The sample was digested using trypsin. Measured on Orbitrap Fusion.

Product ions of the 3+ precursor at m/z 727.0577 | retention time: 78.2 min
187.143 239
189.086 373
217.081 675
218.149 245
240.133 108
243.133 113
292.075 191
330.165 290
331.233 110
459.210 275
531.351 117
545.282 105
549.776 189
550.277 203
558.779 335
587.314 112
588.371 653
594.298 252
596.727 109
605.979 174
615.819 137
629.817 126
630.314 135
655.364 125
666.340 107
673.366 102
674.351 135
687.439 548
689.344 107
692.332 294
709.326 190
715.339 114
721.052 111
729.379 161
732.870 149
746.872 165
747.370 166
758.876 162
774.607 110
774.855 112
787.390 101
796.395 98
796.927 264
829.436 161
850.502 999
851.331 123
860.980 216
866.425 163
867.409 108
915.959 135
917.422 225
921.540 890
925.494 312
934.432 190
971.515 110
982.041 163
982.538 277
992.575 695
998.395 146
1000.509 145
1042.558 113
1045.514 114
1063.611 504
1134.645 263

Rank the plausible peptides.
SELEKTNDKAAAAYVGTVIAK
Match probability: 99%

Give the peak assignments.
a2 189.086 | b2 217.081 | y2 218.149 | internal-EL 243.133 | b3 330.165 | y3 331.233 | b4 459.210 | y5 531.351 | b10-H2O^2+ 549.776 | b10-H2O^2+ isotope 550.277 | b10^2+ 558.779 | y6 588.371 | b11^2+ 594.298 | b12^2+ 629.817 | b12^2+ isotope 630.314 | y7 687.439 | precursor-H2O^3+ 721.052 | b14^2+ 746.872 | b14^2+ isotope 747.370 | b15-H2O^2+ 787.390 | b15^2+ 796.395 | y16^2+ 796.927 | y8 850.502 | y17^2+ 860.980 | b17-H2O^2+ 866.425 | b18-H2O^2+ 915.959 | b8 917.422 | y9 921.540 | y18^2+ 925.494 | y19^2+ 982.041 | y19^2+ isotope 982.538 | y10 992.575 | b9 1045.514 | y11 1063.611 | y12 1134.645